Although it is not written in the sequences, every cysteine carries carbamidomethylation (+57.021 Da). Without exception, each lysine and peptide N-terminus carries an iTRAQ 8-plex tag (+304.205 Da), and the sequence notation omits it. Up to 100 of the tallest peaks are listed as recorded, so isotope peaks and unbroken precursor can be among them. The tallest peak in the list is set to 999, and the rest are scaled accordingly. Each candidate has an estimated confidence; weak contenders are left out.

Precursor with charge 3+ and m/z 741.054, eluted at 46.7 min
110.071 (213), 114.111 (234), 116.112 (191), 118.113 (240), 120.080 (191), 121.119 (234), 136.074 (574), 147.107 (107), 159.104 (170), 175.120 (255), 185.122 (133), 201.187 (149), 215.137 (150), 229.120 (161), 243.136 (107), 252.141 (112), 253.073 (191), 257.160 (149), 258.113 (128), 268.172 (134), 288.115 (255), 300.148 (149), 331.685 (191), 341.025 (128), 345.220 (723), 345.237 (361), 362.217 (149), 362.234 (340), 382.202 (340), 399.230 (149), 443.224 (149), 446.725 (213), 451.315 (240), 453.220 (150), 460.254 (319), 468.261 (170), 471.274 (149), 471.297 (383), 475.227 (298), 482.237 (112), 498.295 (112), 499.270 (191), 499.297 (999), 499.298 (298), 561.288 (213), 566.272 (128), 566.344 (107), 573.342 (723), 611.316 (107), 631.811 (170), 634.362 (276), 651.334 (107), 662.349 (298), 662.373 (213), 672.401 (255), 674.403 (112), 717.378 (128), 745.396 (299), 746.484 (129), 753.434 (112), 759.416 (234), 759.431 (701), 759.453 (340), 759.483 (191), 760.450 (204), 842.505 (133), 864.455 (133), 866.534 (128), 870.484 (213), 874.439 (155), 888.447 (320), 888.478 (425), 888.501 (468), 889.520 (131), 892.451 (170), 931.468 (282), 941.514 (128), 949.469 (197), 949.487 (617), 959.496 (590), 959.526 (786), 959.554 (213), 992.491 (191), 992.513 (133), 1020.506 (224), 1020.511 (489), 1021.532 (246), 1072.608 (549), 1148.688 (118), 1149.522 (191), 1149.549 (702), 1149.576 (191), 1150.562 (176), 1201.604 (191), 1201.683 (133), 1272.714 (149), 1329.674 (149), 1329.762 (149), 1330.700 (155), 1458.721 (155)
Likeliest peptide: GHYTEGAELAESVLDAVR [almost certain, 99%]
PTMs: only the fixed ones | Formula: C89[13C]7H153N26[15N]O33 | Calculated monoisotopic mass: 2220.1329 Da | Intensity explained: 54% | Bond coverage: 16 of 17 | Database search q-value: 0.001 | Protein match: Tubulin beta chain (TUBB1, B5LX42) | Position in protein: 104-121 | Taxon: Felis catus | Observed mass: 2220.140 Da
What each peak is: 175.120 = y1 | 345.220 = y3 | 460.254 = y4 | 573.342 = y5 | 672.401 = y6 | 759.431 = y7 | 888.478 = y8 | 959.526 = y9 | 1072.608 = y10 | 1458.721 = y14 | 362.234 = b1 | 499.297 = b2 | 662.349 = b3 | 331.685 = b3^2+ | 382.202 = b4^2+ | 892.451 = b5 | 446.725 = b5^2+ | 949.469 = b6 | 1020.506 = b7 | 1149.549 = b8 | 631.811 = b9^2+ | 257.160 = y2-17 | 443.224 = y4-17 | 870.484 = y8-18 | 941.514 = y9-18 | 745.396 = b4-18 | 874.439 = b5-18 | 931.468 = b6-18 | 566.272 = b8-18^2+ | 471.297 = a2 | 634.362 = a3 | 864.455 = a5 | 992.513 = a7 | 229.120 = internal LD | 243.136 = internal EL | 110.071 = imm(H) | 136.074 = imm(Y) | 114.111 = tag reporter | 116.112 = tag reporter | 118.113 = tag reporter | 121.119 = tag reporter | 1150.562 = b8 M+1

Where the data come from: The material is from Felis catus. Conditions of this sample: time: 7 days post-infection. The digestion used trypsin. Spectra from TripleTOF 5600.